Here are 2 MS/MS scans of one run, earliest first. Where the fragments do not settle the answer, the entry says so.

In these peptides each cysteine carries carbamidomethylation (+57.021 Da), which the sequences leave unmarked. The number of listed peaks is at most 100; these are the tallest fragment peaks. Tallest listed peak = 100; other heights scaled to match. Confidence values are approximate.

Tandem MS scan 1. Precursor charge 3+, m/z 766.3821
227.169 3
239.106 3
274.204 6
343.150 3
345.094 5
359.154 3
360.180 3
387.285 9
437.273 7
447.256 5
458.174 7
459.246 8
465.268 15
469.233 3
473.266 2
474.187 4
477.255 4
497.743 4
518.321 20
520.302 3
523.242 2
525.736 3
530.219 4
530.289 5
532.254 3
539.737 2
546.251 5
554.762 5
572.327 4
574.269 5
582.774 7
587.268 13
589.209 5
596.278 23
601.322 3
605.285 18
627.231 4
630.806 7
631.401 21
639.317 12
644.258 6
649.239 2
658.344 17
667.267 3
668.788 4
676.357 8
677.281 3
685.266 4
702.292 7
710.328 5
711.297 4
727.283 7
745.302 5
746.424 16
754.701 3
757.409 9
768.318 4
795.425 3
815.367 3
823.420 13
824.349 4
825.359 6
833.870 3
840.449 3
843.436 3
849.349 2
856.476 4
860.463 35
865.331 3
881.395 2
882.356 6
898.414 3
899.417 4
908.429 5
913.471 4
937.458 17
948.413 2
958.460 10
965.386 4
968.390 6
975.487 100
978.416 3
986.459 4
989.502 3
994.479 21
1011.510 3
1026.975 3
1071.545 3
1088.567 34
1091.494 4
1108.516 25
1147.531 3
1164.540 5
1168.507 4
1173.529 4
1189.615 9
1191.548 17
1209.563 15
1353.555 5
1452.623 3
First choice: none found

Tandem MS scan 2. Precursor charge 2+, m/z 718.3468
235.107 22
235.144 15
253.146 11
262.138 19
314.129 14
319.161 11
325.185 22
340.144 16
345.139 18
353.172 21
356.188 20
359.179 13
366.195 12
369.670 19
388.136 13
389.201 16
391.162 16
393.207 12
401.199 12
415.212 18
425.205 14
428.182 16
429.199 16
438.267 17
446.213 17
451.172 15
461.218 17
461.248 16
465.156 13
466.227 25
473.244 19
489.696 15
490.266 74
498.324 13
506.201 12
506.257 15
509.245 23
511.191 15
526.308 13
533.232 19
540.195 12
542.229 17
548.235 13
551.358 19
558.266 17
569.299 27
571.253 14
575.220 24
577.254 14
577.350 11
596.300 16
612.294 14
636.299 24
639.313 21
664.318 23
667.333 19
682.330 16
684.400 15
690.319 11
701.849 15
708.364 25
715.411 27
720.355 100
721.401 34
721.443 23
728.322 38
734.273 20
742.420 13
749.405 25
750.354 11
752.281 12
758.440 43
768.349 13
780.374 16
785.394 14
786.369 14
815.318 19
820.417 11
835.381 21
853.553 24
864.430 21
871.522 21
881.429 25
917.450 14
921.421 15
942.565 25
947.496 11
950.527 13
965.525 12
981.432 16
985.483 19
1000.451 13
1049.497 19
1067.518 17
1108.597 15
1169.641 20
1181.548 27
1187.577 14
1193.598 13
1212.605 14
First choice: unidentified

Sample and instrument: The sample originates from Arabidopsis thaliana. The sample: extract: IgG bead affinity purification, in-gel tryptic digest. The protein sample was treated with trypsin for digestion. Which instrument? maXis.